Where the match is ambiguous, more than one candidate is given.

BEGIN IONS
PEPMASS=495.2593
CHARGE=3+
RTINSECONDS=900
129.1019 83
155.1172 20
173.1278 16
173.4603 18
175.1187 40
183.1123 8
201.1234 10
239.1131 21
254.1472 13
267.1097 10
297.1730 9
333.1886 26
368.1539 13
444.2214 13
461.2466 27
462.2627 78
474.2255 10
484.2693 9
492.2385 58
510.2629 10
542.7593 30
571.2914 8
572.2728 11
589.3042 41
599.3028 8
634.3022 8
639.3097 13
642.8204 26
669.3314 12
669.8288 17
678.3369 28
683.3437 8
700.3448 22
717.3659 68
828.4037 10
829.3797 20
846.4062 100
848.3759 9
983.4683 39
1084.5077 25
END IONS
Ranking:
  KASLTHEQQQSAR: 99%
Error: +1.5 ppm
Share of listed intensity explained: 72%
Cleavages seen: 11 of 12
Protein: MICOS complex subunit Mic25 (Chchd6, Q91VN4)
Residues the ladder does not order: S11-A12
Ion assignments: 173.13 int(SL-CO), 175.12 y_1, 183.11 b_2-NH3, 201.12 int(SL), 239.11 int(TH), 267.11 int(HE), 333.19 y_3, 368.15 int(THE), 444.22 y_4-NH3, 461.25 y_4, 492.24 y_8²⁺, 542.76 y_9²⁺, 571.29 y_5-H2O, 572.27 y_5-NH3, 589.30 y_5, 599.30 y_10²⁺, 634.30 y_11-NH3²⁺, 642.82 y_11²⁺, 669.33 y_12-H2O²⁺, 669.83 y_12-NH3²⁺, 678.34 y_12²⁺, 700.34 y_6-NH3, 717.37 y_6, 828.40 y_7-H2O, 829.38 y_7-NH3, 846.41 y_7, 983.47 y_8, 1084.51 y_9

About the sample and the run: The sample material stems from Mus musculus. Tissue lysed in RIPA buffer, acetone precipitated, reduced and alkylated, separated by SDS-PAGE, each lane cut into 15 slices and digested in-gel with trypsin; nanoLC-MS/MS on Orbitrap Fusion, 30 min C18 gradient, HCD, data-dependent label-free acquisition. Sample details: material: cerebral cortex; treatment: naive (no nerve injury); fraction: 5. Proteolytic enzyme: trypsin. Mass spectrometer: Orbitrap Fusion. Fragmentation method: HCD.